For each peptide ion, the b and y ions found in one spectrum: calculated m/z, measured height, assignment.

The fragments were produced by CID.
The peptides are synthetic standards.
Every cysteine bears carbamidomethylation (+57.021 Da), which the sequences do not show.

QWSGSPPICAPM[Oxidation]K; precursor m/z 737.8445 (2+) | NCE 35
peak 294.148 / 1 [y2+]
peak 315.145 / 5 [b2+]
peak 368.180 / 1 [y6++]
peak 391.201 / 11 [y3+]
peak 402.177 / 2 [b3+]
peak 416.706 / 1 [y7++]
peak 459.199 / 3 [b4+]
peak 462.238 / 9 [y4+]
peak 465.233 / 33 [y8++]
peak 508.749 / 2 [y9++]
peak 537.260 / 2 [y10++]
peak 546.231 / 15 [b5+]
peak 580.776 / 4 [y11++]
peak 622.269 / 20 [y5+]
peak 643.283 / 1 [b6+]
peak 673.815 / 6 [y12++]
peak 832.406 / 10 [y7+]
peak 853.420 / 4 [b8+]
peak 929.458 / 100 [y8+]
peak 1013.451 / 3 [b9+]
peak 1016.490 / 5 [y9+]
peak 1073.512 / 7 [y10+]
peak 1084.488 / 5 [b10+]
peak 1160.544 / 17 [y11+]
peak 1181.541 / 1 [b11+]
peak 1328.576 / 2 [b12+]
peak 1346.623 / 1 [y12+]

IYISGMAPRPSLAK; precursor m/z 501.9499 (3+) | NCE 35
peak 147.113 / 1 [y1+]
peak 166.121 / 1 [y3++]
peak 218.150 / 1 [y2+]
peak 258.163 / 1 [y5++]
peak 277.155 / 10 [b2+]
peak 331.234 / 1 [y3+]
peak 336.214 / 1 [y6++]
peak 384.740 / 1 [y7++]
peak 390.239 / 2 [b3+]
peak 418.266 / 1 [y4+]
peak 420.259 / 1 [y8++]
peak 477.271 / 1 [b4+]
peak 485.779 / 1 [y9++]
peak 495.265 / 1 [b9++]
peak 514.289 / 3 [y10++]
peak 515.319 / 2 [y5+]
peak 534.292 / 1 [b5+]
peak 543.792 / 1 [b10++]
peak 557.805 / 13 [y11++]
peak 587.308 / 1 [b11++]
peak 614.348 / 100 [y12++]
peak 643.850 / 1 [b12++]
peak 665.333 / 1 [b6+]
peak 671.420 / 1 [y6+]
peak 679.368 / 1 [b13++]
peak 695.879 / 15 [y13++]
peak 736.370 / 1 [b7+]
peak 768.473 / 1 [y7+]
peak 833.423 / 1 [b8+]
peak 839.510 / 1 [y8+]
peak 970.550 / 1 [y9+]
peak 1027.572 / 1 [y10+]
peak 1114.604 / 1 [y11+]
peak 1173.609 / 1 [b11+]

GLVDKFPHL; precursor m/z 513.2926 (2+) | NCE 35
peak 171.113 / 10 [b2+]
peak 257.145 / 1 [y4++]
peak 257.155 / 1 [b5++]
peak 269.161 / 23 [y2+]
peak 270.181 / 11 [b3+]
peak 321.192 / 3 [y5++]
peak 330.689 / 1 [b6++]
peak 366.214 / 22 [y3+]
peak 378.706 / 10 [y6++]
peak 385.208 / 12 [b4+]
peak 428.240 / 82 [y7++]
peak 447.745 / 100 [b8++]
peak 484.782 / 5 [y8++]
peak 513.282 / 1 [y4+]
peak 513.303 / 1 [b5+]
peak 641.377 / 23 [y5+]
peak 660.372 / 17 [b6+]
peak 756.404 / 54 [y6+]
peak 757.424 / 22 [b7+]
peak 855.472 / 23 [y7+]
peak 894.483 / 3 [b8+]

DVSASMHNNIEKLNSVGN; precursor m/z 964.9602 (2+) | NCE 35
peak 289.151 / 1 [y3+]
peak 302.135 / 1 [b3+]
peak 373.172 / 1 [b4+]
peak 376.183 / 2 [y4+]
peak 460.204 / 2 [b5+]
peak 487.269 / 1 [y9++]
peak 490.226 / 7 [y5+]
peak 535.240 / 1 [b10++]
peak 544.291 / 1 [y10++]
peak 591.244 / 4 [b6+]
peak 599.761 / 5 [b11++]
peak 601.312 / 1 [y11++]
peak 603.310 / 7 [y6+]
peak 663.809 / 4 [b12++]
peak 669.842 / 5 [y12++]
peak 720.351 / 13 [b13++]
peak 728.303 / 25 [b7+]
peak 731.405 / 26 [y7+]
peak 735.362 / 4 [y13++]
peak 777.372 / 34 [b14++]
peak 778.878 / 9 [y14++]
peak 814.396 / 11 [y15++]
peak 820.888 / 25 [b15++]
peak 842.346 / 29 [b8+]
peak 857.912 / 17 [y16++]
peak 860.447 / 22 [y8+]
peak 870.423 / 65 [b16++]
peak 898.933 / 43 [b17++]
peak 907.447 / 28 [y17++]
peak 956.389 / 35 [b9+]
peak 973.531 / 3 [y9+]
peak 1069.473 / 81 [b10+]
peak 1087.574 / 9 [y10+]
peak 1198.516 / 100 [b11+]
peak 1201.617 / 18 [y11+]
peak 1326.611 / 27 [b12+]
peak 1338.676 / 18 [y12+]
peak 1439.695 / 18 [b13+]
peak 1469.717 / 4 [y13+]
peak 1553.738 / 13 [b14+]
peak 1556.749 / 3 [y14+]
peak 1627.786 / 1 [y15+]
peak 1640.770 / 1 [b15+]
peak 1714.818 / 1 [y16+]
peak 1739.838 / 1 [b16+]
peak 1796.860 / 1 [b17+]
peak 1813.886 / 1 [y17+]

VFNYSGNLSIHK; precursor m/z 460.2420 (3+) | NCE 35
peak 147.113 / 1 [y1+]
peak 199.132 / 1 [y3++]
peak 242.648 / 1 [y4++]
peak 247.144 / 30 [b2+]
peak 284.172 / 2 [y2+]
peak 299.190 / 1 [y5++]
peak 356.211 / 1 [y6++]
peak 361.187 / 4 [b3+]
peak 397.256 / 2 [y3+]
peak 428.238 / 14 [y8++]
peak 484.288 / 5 [y4+]
peak 509.769 / 32 [y9++]
peak 524.250 / 2 [b4+]
peak 597.372 / 2 [y5+]
peak 611.282 / 1 [b5+]
peak 616.807 / 2 [b11++]
peak 640.325 / 100 [y11++]
peak 668.304 / 1 [b6+]
peak 711.415 / 1 [y6+]
peak 768.436 / 3 [y7+]
peak 782.347 / 1 [b7+]
peak 855.468 / 9 [y8+]
peak 895.431 / 1 [b8+]
peak 1018.532 / 1 [y9+]

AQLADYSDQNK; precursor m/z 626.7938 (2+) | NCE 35
peak 200.103 / 31 [b2+]
peak 261.156 / 5 [y2+]
peak 296.140 / 3 [y5++]
peak 313.187 / 34 [b3+]
peak 377.672 / 1 [y6++]
peak 384.224 / 17 [b4+]
peak 389.214 / 5 [y3+]
peak 435.185 / 1 [y7++]
peak 499.251 / 17 [b5+]
peak 504.241 / 15 [y4+]
peak 527.246 / 14 [y9++]
peak 591.273 / 41 [y5+]
peak 591.275 / 41 [y10++]
peak 662.314 / 17 [b6+]
peak 749.346 / 8 [b7+]
peak 754.337 / 36 [y6+]
peak 864.373 / 8 [b8+]
peak 869.364 / 67 [y7+]
peak 940.401 / 92 [y8+]
peak 992.432 / 7 [b9+]
peak 1053.485 / 100 [y9+]
peak 1106.475 / 4 [b10+]
peak 1181.543 / 1 [y10+]

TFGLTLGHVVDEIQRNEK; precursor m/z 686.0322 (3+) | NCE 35
peak 249.123 / 5 [b2+]
peak 276.155 / 1 [y2+]
peak 306.145 / 6 [b3+]
peak 390.198 / 1 [y3+]
peak 394.225 / 1 [y6++]
peak 414.224 / 1 [b8++]
peak 419.229 / 2 [b4+]
peak 458.746 / 4 [y7++]
peak 513.293 / 1 [b10++]
peak 516.259 / 1 [y8++]
peak 520.277 / 1 [b5+]
peak 546.299 / 2 [y4+]
peak 565.794 / 1 [y9++]
peak 570.806 / 1 [b11++]
peak 615.328 / 3 [y10++]
peak 633.361 / 1 [b6+]
peak 635.327 / 1 [b12++]
peak 674.358 / 3 [y5+]
peak 690.382 / 1 [b7+]
peak 712.368 / 20 [y12++]
peak 768.910 / 14 [y13++]
peak 787.442 / 1 [y6+]
peak 819.434 / 42 [y14++]
peak 827.441 / 1 [b8+]
peak 833.949 / 1 [b15++]
peak 875.976 / 9 [y15++]
peak 904.487 / 100 [y16++]
peak 916.485 / 2 [y7+]
peak 926.509 / 1 [b9+]
peak 955.492 / 2 [b17++]
peak 978.021 / 3 [y17++]
peak 1025.578 / 1 [b10+]
peak 1031.512 / 1 [y8+]
peak 1130.580 / 1 [y9+]
peak 1140.605 / 1 [b11+]
peak 1229.648 / 1 [y10+]
peak 1269.647 / 1 [b12+]
peak 1382.731 / 1 [b13+]
peak 1510.790 / 1 [b14+]
peak 1536.813 / 1 [y13+]